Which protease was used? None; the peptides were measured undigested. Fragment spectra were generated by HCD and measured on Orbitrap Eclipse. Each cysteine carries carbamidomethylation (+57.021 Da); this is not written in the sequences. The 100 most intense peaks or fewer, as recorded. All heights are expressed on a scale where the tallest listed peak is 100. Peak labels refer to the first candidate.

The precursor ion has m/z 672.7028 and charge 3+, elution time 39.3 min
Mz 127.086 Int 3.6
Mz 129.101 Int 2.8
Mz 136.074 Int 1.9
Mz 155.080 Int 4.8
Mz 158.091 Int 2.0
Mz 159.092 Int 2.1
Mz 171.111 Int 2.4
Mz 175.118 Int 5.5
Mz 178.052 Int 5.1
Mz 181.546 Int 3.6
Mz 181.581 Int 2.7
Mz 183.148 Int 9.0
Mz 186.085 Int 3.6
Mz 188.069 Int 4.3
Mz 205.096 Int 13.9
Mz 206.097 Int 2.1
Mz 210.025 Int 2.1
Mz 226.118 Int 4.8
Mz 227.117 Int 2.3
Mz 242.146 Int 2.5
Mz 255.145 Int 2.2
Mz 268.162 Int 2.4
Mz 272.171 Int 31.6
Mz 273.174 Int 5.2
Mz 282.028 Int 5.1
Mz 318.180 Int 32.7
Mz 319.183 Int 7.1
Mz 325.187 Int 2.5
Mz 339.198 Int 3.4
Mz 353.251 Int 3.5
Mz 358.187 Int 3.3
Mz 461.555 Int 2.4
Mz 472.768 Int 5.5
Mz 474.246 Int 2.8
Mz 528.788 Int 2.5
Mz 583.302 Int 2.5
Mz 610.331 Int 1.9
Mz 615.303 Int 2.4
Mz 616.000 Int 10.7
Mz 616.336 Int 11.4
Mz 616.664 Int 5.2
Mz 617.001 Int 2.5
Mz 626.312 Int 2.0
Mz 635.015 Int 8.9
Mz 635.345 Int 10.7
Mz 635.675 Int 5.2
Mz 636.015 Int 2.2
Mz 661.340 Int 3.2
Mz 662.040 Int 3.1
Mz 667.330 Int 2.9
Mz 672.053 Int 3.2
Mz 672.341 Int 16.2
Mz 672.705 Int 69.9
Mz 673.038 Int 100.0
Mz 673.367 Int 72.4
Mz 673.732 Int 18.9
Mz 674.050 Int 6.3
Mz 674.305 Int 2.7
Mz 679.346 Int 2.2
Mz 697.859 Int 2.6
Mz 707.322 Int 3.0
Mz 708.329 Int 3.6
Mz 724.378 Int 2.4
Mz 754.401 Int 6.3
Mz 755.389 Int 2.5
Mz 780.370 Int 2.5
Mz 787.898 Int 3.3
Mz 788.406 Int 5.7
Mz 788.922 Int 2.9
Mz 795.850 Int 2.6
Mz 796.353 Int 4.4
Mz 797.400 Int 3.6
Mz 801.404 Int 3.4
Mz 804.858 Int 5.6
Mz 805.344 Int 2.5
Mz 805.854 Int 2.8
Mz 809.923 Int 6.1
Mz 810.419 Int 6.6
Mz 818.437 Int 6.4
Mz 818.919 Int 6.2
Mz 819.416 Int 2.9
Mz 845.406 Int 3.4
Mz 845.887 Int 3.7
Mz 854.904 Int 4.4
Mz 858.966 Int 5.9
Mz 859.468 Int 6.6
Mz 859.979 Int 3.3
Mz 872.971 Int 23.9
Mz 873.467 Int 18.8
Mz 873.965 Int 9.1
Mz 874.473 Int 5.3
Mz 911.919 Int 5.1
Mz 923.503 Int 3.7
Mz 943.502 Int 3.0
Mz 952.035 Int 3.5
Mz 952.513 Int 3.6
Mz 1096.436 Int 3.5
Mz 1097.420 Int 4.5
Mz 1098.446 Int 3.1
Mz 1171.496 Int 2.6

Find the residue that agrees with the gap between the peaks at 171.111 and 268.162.
Gap of 97.051 observed, consistent with residue mass 97.053 for proline (P).

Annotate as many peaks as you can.
175.118 [y1], 272.171 [y2], 583.302 [y9++], 697.859 [y11++], 754.401 [y12++], 818.437 [y13++], 923.503 [y15++], 616.000 [y15+++], 171.111 [b2], 268.162 [b3], 872.971 [b15++], 158.091 [y1-NH3], 255.145 [y2-NH3], 797.400 [y6-H2O], 809.923 [y13-NH3++], 943.502 [y16-NH3++], 672.705 [prec+++], 273.174 [y2 iso1], 616.336 [y15+++ iso1], 673.038 [prec+++ iso1], 673.367 [prec+++ iso2], 810.419 [y13-NH3++ iso1], 873.467 [b15++ iso1], 873.965 [b15++ iso2], 874.473 [b15++ iso3]

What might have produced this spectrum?
LGPIQLQTPPRREEEPR
Est. probability: 99%